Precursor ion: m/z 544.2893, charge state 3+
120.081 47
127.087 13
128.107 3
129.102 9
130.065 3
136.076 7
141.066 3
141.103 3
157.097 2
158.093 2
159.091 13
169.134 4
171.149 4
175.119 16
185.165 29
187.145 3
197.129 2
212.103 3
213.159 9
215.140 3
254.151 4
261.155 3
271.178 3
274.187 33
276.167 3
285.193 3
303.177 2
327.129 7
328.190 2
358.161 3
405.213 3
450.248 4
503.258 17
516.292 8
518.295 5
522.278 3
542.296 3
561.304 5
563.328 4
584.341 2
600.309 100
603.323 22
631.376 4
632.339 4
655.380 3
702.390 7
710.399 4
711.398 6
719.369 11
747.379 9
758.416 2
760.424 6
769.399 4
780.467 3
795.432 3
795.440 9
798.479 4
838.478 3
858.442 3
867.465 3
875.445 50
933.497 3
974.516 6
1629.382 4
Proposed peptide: (carb)-IKQEIGTAFPGGDVR
Match confidence: likely
Other contenders: IK(carb)QEIGTAFPGGDVR, unlikely
Observed mass: 1629.846 Da
Peak annotations for the first candidate:
120.081  Imm-F
129.102  a1
157.097  b1
158.093  y1-17
175.119  y1
212.103  int(PGG)
274.187  y2
285.193  b2
327.129  int(PGGD)
328.190  b5(2+)
503.258  y5
542.296  b4
600.309  y6
655.380  b5
747.379  y7
795.440  b7-18
867.465  b8-17

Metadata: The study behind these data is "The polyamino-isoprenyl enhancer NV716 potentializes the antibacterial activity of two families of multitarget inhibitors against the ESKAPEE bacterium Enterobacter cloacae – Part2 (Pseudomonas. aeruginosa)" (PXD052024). Sample from Pseudomonas aeruginosa BWHPSA046. Digestion protease: trypsin. Mass spectrometer: Q Exactive Plus. Fragments with a clear isotope pattern were recalculated as singly charged ions.